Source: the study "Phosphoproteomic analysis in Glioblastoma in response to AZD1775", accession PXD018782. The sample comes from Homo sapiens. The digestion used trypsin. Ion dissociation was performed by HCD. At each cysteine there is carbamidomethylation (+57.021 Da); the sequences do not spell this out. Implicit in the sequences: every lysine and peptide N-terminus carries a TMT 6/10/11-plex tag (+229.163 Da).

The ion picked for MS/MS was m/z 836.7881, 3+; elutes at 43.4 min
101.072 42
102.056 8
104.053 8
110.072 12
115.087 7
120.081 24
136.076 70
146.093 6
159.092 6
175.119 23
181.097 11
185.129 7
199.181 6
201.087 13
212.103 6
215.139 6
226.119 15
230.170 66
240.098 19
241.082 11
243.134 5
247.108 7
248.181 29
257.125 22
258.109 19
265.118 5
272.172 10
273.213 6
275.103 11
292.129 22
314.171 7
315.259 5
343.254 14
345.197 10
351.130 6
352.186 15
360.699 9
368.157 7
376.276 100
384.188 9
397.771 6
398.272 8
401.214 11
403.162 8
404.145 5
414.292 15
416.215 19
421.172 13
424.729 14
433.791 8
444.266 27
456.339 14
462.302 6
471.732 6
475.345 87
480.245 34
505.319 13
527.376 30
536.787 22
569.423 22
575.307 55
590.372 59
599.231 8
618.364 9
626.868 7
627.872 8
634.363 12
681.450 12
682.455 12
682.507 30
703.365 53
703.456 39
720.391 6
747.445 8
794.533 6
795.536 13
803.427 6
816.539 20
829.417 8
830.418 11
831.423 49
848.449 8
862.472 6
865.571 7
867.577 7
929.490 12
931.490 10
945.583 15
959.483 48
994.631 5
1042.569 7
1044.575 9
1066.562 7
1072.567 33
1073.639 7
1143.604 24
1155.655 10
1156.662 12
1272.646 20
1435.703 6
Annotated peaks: y_1 +K (376.276), y_2 +V (475.345), y_3 +D (590.372), y_4 +L (703.456), y_5 +L (816.539), y_6 +E (945.583), y_7 +Q (1073.639), b_1 +D (345.197), b_2 +V (444.266), b_3 +M (575.307), b_4 +Q (703.365), b_5 +Q (831.423), b_6 +Q (959.483), b_7 +L (1072.567), b_8 +A (1143.604), b_9 +E (1272.646), b_10 +Y (1435.703), a_5 (803.427), a_6 (931.490), a_7 (1044.575), LA internal (185.129), AE internal (201.087), EL-28 internal (215.139), QE-18 internal (240.098), EL internal (243.134), QQ internal (257.125), QE internal (258.109), YQ internal (292.129), LAE internal (314.171), EYQ-18 internal (403.162), EYQ internal (421.172), immonium Q (101.072), immonium E (102.056), immonium M (104.053), immonium Y (136.076), whole tag (230.170)
Interpretation: DVMQQQLAEYQELLDVK (prob. 99%)
Chemical formula: C105[13C]8H184N24[15N]2O35S; Calculated mass: 2507.3347 Da; Precursor mass error: +3.1 ppm; Cleavages seen: 16 of 16; Measured neutral mass: 2507.342 Da
Probably mixed in: IAIPGLAGAGNSVLLVSNLNPER, 3+, precursor 835.49. Ions: y_1 (175.119), y_3 (401.214), b_2 (414.292), b_3 (527.376), b_5 (681.450), b_6 (794.533), y_7 (829.417), b_7 (865.571)